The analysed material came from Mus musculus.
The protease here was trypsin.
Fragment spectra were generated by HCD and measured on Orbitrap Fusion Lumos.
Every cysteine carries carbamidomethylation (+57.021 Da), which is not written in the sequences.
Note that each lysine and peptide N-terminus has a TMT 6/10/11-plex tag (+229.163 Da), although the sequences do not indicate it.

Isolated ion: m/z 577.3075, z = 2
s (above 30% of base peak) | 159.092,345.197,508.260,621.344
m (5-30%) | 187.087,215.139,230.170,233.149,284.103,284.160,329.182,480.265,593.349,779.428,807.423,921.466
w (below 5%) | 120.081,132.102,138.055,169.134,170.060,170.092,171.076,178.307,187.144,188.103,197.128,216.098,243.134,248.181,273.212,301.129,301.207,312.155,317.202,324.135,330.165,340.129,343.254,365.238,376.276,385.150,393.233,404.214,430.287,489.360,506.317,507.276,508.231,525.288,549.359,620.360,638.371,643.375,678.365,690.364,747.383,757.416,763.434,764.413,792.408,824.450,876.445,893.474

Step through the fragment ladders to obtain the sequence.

Given a precursor m/z of 577.3075 and a charge of 2+, the neutral mass equals 1152.600 Da.

b series read N-terminus first; origin at a proton (1.007):
b1 345.197: +344.190 = D with the terminal +229.16
b2 508.260: +163.063 = Y
b3 621.344: +113.084 = L/I
b4 807.423: +186.079 = W
b5 921.466: +114.043 = N
Interval from the last b ion to the full peptide (MH+ less H2O): 214.13 = a gap, perhaps L/I + T

These steps get as far as DYLWN[gap 214.13], leaving the gaps open. Leu and Ile weigh the same, so both are written L.

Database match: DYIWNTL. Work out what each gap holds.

TL weighs 214.132, for the gap of 214.13.
Calculated mass 1152.602 Da; observed 1152.600 Da.

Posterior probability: 98%
Peak annotations: 132.102 is y1, 159.092 is imm W, 188.103 is NT-CO internal, 215.139 is y2-H2O, 216.098 is NT internal, 230.170 is tag ion, 233.149 is y2, 301.129 is WN internal, 317.202 is a1, 329.182 is y3-H2O, 330.165 is y3-NH3, 345.197 is b1, 480.265 is a2, 508.260 is b2, 593.349 is a3, 621.344 is b3, 779.428 is a4, 807.423 is b4, 893.474 is a5, 921.466 is b5